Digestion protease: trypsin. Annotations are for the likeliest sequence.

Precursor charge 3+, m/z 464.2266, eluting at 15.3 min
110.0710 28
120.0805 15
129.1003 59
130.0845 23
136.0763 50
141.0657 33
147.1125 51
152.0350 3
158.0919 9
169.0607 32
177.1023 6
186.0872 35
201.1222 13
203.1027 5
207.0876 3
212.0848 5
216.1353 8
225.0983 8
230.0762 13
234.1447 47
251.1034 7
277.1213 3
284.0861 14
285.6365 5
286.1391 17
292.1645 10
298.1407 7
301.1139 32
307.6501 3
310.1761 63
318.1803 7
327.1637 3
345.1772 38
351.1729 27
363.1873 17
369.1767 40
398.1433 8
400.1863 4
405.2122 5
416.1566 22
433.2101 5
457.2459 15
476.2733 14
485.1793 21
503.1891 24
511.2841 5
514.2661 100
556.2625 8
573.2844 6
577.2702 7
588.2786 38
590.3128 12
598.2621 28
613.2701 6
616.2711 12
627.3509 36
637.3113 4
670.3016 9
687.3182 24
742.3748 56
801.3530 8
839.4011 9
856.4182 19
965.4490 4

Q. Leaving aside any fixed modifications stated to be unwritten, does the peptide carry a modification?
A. The answer is no.

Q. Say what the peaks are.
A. 110.0710 = imm(H); 130.0845 = y1-NH3; 136.0763 = imm(Y); 147.1125 = y1; 216.1353 = y2-H2O; 234.1447 = y2; 251.1034 = a2; 345.1772 = y3-H2O; 363.1873 = y3; 398.1433 = b3-H2O; 416.1566 = b3; 476.2733 = y4; 485.1793 = b4-H2O; 503.1891 = b4; 573.2844 = y5-NH3; 588.2786 = a5; 590.3128 = y5; 598.2621 = b5-H2O; 616.2711 = b5; 801.3530 = b7

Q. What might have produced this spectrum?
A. DYHSLANNLESK (prob. 99%)
Looks chimeric with: ANDIGFYK (2+), giving 186.0872 = b2; 301.1139 = b3; 310.1761 = y2; 457.2459 = y3; 514.2661 = y4; 627.3509 = y5; 742.3748 = y6; 856.4182 = y7